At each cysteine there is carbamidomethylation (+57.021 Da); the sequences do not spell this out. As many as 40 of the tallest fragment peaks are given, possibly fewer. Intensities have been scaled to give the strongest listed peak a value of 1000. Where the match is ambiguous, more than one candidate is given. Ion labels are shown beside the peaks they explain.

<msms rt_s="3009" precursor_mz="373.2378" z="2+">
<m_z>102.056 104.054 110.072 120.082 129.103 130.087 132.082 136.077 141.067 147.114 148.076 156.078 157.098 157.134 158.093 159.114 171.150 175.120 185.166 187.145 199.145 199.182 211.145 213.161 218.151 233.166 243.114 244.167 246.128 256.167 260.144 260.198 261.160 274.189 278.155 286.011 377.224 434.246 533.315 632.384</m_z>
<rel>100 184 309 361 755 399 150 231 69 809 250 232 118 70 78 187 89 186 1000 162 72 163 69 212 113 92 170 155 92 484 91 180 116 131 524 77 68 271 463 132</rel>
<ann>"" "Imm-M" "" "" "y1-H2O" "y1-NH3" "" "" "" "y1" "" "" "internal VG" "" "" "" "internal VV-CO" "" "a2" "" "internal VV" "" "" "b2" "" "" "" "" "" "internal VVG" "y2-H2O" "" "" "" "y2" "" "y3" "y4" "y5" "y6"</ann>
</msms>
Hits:
1) LVVGVMK: near certain
Theoretical neutral mass: 744.4568 Da | Precursor error: +5.7 ppm | Intensity explained: 60% | Protein: Nucleoporin (CAALFM_CR00230WA, A0A1D8PRM4) | Measured neutral mass: 744.461 Da

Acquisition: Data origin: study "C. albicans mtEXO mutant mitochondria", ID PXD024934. The sample was sourced from Candida albicans. Sample conditions: material: isolated mitochondria; extract: FASP trypsin digest. Cleaved with trypsin. MS instrument: LTQ Orbitrap Elite | fragmentation: HCD.